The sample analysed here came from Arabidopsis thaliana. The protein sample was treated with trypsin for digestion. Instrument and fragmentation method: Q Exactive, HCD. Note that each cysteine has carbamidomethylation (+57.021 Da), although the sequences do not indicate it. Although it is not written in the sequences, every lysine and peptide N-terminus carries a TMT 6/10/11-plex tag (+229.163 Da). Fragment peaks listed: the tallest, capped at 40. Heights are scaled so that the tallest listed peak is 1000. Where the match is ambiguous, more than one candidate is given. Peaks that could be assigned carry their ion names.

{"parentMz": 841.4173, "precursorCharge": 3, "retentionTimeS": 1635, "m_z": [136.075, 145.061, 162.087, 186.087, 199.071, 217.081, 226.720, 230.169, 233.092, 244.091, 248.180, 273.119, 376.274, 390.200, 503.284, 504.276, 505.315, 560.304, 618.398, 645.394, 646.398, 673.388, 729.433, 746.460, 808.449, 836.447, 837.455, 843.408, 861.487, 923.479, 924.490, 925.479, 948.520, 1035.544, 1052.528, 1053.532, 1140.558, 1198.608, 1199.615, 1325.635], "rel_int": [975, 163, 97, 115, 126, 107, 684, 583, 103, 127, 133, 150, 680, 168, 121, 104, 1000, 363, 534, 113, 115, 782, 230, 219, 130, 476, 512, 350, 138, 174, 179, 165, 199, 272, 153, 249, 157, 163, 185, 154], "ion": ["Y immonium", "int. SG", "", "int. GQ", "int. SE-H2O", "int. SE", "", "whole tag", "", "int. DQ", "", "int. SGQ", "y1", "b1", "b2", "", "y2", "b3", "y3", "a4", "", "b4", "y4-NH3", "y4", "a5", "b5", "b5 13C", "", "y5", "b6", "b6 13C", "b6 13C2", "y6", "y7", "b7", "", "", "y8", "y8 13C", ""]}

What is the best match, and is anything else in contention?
{"CLGLYSESGQYSSDQIEK": 0.99}

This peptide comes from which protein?
N-terminal acetyltransferase A complex auxiliary subunit NAA15 (NAA15, Q8VZM1), residues 266 to 283 (other genes whose proteins hold it: 2).

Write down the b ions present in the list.
b1, b2, b3, b4, b5, b6 and b7.

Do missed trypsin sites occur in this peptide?
None present.

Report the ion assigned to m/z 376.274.
The m/z 376.274 peak is y1, meaning the last residue (K), charge 1+.